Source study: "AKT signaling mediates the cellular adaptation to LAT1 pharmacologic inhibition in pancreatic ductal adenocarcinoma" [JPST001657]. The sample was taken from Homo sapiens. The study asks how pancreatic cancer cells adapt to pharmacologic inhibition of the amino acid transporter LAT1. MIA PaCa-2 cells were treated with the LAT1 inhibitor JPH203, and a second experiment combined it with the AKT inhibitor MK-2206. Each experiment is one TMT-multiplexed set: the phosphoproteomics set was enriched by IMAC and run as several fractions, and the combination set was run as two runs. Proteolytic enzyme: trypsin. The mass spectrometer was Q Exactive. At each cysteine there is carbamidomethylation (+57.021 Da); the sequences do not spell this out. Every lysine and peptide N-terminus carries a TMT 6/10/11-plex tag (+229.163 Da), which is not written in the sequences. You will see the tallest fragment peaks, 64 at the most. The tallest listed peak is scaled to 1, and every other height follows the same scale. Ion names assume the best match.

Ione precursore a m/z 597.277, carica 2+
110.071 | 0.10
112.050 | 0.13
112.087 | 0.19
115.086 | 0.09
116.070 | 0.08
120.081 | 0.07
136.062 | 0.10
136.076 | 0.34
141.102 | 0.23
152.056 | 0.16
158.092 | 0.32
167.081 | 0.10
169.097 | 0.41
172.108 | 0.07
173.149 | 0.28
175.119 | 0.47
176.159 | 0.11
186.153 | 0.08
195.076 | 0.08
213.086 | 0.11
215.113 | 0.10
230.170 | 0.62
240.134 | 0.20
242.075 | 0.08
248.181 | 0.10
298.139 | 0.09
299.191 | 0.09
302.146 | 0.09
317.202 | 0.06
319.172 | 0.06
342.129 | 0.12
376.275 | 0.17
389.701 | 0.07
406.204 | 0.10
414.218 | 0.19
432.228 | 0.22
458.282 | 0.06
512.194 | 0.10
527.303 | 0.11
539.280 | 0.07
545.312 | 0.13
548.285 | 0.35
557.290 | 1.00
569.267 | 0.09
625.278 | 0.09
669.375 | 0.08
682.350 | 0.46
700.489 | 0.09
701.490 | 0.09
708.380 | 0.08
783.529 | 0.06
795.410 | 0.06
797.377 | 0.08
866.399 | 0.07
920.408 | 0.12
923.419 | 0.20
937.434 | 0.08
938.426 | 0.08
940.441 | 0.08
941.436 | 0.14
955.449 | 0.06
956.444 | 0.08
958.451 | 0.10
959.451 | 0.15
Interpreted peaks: y1 (175.119); y3 (319.172); y4 (406.204); y5 (569.267); y6 (682.350); y7 (797.377); b2 (512.194); b3 (625.278); y1-NH3 (158.092); y2-NH3 (215.113); y3-NH3 (302.146); b2-H3PO4 (414.218); b3-H3PO4 (527.303); precursor-H3PO4++ (548.285); immonium R-NH3 (112.087); immonium Y (136.076); tag ion (230.170)
Interpretation: S(ph)DLYSSGR (confidence 0.90)
Modified residues: phosphorylation on S1
Theoretical neutral mass: 1192.5328 Da
Share of listed intensity explained: 37%
Backbone bonds with an ion: 6 of 7
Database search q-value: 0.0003
Order not shown by the fragments: S6-G7